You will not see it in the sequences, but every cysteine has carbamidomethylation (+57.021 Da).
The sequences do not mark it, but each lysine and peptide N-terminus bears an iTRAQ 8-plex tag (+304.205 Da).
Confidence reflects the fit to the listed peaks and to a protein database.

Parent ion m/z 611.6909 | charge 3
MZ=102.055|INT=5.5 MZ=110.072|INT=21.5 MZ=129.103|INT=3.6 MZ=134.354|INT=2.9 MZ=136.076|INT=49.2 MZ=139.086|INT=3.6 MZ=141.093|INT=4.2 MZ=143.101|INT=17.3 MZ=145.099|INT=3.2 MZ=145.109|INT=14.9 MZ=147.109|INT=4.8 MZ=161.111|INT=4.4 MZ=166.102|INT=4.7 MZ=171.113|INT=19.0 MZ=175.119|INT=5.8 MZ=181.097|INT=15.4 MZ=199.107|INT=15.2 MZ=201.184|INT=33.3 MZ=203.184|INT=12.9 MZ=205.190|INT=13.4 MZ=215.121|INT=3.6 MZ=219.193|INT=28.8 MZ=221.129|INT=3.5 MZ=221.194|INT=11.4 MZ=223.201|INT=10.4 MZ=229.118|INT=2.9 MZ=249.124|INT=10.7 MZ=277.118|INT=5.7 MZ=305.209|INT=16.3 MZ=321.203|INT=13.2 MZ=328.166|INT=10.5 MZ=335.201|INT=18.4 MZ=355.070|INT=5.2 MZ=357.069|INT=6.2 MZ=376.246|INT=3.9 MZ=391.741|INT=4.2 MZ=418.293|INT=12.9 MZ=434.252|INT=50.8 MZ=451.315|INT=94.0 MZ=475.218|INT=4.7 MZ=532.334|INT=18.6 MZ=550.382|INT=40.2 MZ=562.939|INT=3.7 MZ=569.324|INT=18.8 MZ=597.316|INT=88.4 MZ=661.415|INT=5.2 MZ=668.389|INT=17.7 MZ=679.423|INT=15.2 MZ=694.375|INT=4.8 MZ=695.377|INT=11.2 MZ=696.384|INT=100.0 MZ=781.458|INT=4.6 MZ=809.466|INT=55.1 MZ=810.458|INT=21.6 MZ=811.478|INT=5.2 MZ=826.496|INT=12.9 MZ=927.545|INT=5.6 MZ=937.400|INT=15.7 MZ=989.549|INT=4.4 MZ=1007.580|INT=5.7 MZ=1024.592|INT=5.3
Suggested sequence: EYVLPTFEVK - 0.99
Mods: only the fixed ones; Chemical formula: C73[13C]14H137N17[15N]2O23; Error: -2.0 ppm; Cleavages seen: 9 of 9; Observed mass: 1832.051 Da; Stretches of unproven order: none
Peak identities:
451.32	y1+
550.38	y2+
679.42	y3+
826.50	y4+
927.55	y5+
1024.59	y6+
434.25	b1+
597.32	b2+
696.38	b3+
809.47	b4+
661.42	y3-H2O+
989.55	b6-H2O+
569.32	a2+
668.39	a3+
171.11	internal PT-CO
181.10	internal PT-H2O
199.11	internal PT
221.13	internal TF-CO
229.12	internal EV
249.12	internal TF
277.12	internal FE
475.22	internal PTFE
102.06	E immonium
136.08	Y immonium
305.21	tag ion

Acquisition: Protein cleavage by trypsin. Data were collected on Q Exactive.